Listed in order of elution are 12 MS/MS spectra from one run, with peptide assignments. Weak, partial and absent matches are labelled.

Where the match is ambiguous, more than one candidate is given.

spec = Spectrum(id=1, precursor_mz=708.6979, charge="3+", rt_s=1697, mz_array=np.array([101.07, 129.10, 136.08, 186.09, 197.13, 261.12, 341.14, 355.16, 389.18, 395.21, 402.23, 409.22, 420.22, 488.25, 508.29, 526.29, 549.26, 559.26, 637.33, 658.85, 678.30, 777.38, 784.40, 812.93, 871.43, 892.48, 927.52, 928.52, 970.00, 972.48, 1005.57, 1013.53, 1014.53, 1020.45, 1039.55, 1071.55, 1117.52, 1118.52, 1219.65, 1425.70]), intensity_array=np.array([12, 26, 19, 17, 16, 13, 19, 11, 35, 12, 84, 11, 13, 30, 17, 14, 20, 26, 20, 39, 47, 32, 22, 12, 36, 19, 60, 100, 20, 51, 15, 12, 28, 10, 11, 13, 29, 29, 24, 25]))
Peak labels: no ion series assigned
First choice: unknown

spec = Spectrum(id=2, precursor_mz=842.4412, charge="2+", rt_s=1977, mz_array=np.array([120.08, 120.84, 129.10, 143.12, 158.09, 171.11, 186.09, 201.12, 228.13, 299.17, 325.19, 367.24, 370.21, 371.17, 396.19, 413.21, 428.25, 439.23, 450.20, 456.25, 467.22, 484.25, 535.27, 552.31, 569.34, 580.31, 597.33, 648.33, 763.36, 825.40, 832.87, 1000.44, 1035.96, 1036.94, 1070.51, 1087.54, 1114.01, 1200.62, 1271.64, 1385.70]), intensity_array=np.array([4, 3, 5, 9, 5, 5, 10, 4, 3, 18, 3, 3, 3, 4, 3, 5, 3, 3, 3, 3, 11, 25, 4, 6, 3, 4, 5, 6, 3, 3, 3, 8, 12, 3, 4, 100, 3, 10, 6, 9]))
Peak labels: no ion series assigned
First choice: no confident match

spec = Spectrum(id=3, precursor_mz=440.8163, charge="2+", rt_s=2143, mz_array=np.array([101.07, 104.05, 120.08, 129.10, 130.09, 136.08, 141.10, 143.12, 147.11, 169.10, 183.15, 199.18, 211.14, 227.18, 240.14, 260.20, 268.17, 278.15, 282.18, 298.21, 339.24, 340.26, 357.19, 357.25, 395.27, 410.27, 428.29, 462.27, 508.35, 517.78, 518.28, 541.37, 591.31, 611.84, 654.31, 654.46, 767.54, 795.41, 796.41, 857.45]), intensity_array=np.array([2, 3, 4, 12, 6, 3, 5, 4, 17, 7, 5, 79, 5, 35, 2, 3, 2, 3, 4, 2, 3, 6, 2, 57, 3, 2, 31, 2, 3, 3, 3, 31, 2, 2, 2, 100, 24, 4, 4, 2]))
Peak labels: y1 +K at 147.11 | y2 +I at 260.20 | y3 +P at 357.25 | y4 +A at 428.29 | y5 +L at 541.37 | y6 +L at 654.46 | y7 +L at 767.54 | b2 +LL at 227.18 | b3 +L at 340.26 | y1-H2O at 129.10 | y1-NH3 at 130.09 | y3-H2O at 339.24 | y4-H2O at 410.27 | a2 at 199.18 | internal AP-CO at 141.10 | internal AP at 169.10 | internal PI-CO at 183.15 | internal PI at 211.14 | internal LAP at 282.18 | internal LLA at 298.21 | internal LLAP at 395.27
First choice: LLLLAPIK 99%
Chemical formula: C44H81N9O9; Monoisotopic mass: 879.6157 Da; Explained intensity: 90%; Protein match: UvrABC system protein A (Celly_2730, F0RAI4); Position in protein: 157-164

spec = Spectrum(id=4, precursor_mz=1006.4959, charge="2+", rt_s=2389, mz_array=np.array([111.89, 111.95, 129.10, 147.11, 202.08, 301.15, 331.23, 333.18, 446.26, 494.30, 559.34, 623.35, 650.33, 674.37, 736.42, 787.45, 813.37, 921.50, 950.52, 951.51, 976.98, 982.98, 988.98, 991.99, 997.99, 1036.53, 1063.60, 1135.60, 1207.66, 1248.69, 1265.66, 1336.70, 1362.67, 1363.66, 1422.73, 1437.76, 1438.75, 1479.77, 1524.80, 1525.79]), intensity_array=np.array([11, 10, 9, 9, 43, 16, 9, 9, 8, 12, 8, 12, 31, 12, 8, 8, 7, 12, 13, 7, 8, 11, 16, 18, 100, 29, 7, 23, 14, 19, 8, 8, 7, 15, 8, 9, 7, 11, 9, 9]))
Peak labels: no ion series assigned
First choice: unassigned
Several fragments fit a peptide of similar m/z: SNVSTSTEGSLYIDLIDAK [z=2] - y1 at 147.11 | b2 at 202.08 | b3 at 301.15 | y3 at 333.18 | y5 at 559.34 | y6 at 674.37 | y7 at 787.45 | y8 at 950.52 | y9 at 1063.60 | y11 at 1207.66 | y12 at 1336.70

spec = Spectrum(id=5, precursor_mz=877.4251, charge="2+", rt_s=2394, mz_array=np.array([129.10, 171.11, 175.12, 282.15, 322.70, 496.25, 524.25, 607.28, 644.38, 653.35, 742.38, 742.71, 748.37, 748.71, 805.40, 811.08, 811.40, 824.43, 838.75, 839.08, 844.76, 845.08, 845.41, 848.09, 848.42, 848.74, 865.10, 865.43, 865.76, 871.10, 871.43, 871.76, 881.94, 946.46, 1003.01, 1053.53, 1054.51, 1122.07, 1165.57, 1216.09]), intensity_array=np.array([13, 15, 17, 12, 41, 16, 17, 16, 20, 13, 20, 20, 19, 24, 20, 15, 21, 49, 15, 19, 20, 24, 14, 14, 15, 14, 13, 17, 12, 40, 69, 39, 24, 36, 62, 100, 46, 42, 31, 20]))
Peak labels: y1-H2O at 129.10
First choice: ESGVIAEGMAETVDAFK 55%; something unlisted 45%

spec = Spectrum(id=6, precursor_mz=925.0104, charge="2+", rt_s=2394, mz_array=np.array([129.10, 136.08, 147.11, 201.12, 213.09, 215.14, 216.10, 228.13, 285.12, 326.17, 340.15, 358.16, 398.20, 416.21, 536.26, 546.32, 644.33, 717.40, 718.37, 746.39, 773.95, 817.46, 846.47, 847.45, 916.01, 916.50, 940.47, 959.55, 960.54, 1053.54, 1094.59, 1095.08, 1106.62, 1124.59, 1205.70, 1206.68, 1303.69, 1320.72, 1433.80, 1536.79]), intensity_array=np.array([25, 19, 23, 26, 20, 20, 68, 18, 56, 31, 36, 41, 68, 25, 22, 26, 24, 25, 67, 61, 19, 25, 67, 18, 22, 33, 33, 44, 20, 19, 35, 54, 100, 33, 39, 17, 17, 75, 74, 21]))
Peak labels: no ion series assigned
First choice: not identified

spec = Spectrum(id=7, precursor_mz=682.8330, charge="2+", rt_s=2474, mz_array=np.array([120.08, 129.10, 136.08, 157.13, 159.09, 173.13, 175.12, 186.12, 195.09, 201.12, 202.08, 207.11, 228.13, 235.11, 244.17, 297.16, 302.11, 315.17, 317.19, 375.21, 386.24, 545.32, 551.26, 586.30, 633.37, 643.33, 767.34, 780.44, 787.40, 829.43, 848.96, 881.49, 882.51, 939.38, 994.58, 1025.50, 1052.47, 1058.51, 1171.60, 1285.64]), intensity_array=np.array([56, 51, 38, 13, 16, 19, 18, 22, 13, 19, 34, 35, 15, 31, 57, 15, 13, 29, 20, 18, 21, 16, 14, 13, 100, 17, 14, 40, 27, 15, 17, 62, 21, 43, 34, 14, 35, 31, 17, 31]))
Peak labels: y7 at 787.40 | b2 +WD at 302.11 | y1-H2O at 129.10 | imm(F) at 120.08 | imm(Y) at 136.08 | imm(W) at 159.09
First choice: WDYIFFTGSTK 45%; something unlisted 55%

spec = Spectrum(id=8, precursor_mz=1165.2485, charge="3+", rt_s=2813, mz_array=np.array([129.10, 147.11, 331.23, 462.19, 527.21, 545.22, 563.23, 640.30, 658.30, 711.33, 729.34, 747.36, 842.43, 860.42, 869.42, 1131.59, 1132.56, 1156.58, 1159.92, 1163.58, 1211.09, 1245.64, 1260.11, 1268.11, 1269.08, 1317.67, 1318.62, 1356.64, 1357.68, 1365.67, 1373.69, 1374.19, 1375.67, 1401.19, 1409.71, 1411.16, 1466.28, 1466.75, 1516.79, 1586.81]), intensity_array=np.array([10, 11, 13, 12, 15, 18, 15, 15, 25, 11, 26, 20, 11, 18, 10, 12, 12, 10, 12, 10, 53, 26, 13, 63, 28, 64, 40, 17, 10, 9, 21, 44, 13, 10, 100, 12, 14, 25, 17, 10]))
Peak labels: no ion series assigned
First choice: none found

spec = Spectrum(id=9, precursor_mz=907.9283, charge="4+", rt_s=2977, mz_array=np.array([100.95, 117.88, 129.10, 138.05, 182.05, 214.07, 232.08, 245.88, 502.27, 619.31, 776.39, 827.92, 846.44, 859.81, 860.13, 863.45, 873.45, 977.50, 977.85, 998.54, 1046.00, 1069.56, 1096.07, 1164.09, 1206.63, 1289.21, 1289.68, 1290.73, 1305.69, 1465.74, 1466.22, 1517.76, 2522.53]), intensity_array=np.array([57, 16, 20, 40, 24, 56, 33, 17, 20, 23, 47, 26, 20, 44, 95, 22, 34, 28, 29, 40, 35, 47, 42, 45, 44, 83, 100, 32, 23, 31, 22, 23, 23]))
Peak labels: no ion series assigned
First choice: unidentified

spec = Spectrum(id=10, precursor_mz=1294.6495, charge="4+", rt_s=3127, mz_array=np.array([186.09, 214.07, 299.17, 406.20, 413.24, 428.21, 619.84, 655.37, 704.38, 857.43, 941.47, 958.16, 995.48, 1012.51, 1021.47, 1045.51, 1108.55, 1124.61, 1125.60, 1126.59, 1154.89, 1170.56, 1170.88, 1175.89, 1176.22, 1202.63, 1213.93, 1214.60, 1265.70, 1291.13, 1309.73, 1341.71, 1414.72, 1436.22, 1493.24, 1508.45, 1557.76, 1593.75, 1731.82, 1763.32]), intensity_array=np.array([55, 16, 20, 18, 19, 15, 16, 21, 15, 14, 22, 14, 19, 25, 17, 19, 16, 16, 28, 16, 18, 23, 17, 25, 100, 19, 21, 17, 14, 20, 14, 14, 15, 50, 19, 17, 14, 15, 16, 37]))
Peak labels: no ion series assigned
First choice: not identified

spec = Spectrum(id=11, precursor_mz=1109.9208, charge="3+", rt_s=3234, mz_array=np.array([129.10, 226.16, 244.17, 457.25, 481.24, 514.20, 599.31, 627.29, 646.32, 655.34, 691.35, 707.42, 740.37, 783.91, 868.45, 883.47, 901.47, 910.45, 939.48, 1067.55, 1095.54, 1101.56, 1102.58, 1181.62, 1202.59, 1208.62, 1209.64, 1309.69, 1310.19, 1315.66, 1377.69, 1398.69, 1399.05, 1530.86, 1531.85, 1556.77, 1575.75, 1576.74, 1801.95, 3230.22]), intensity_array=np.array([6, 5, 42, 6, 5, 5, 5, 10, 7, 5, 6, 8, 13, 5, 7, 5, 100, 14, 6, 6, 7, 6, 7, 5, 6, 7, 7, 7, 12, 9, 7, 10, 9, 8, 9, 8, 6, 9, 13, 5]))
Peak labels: no ion series assigned
First choice: no confident match

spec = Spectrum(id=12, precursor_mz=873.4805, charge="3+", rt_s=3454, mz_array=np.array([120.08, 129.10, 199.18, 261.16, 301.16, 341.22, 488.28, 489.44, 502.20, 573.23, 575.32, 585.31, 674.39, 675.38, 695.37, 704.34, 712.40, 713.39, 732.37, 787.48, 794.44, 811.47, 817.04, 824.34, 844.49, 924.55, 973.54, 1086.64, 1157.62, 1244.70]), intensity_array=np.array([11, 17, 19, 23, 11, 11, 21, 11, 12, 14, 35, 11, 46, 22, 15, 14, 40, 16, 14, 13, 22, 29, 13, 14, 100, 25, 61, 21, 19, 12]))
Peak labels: no ion series assigned
First choice: unidentified

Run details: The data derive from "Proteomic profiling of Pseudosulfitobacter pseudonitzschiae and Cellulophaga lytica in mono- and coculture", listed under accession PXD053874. Species listed for the study: Cellulophaga lytica and Pseudosulfitobacter pseudonitzschiae. The study examines how coculture on agar affects the proteomes of the marine bacteria Pseudosulfitobacter pseudonitzschiae SW and Cellulophaga lytica PlyA2, which interact through microbial hitchhiking. Monocultures of each strain and cocultures were grown on rich marine agar, with four biological replicate plates per condition, and analysed by label-free shotgun proteomics. The sample: material: cells from agar colonies; medium: RMAR agar (1.2% agar). Enzyme used for proteolysis: trypsin. The instrument in this experiment was Orbitrap Exploris 480; ions were fragmented by HCD.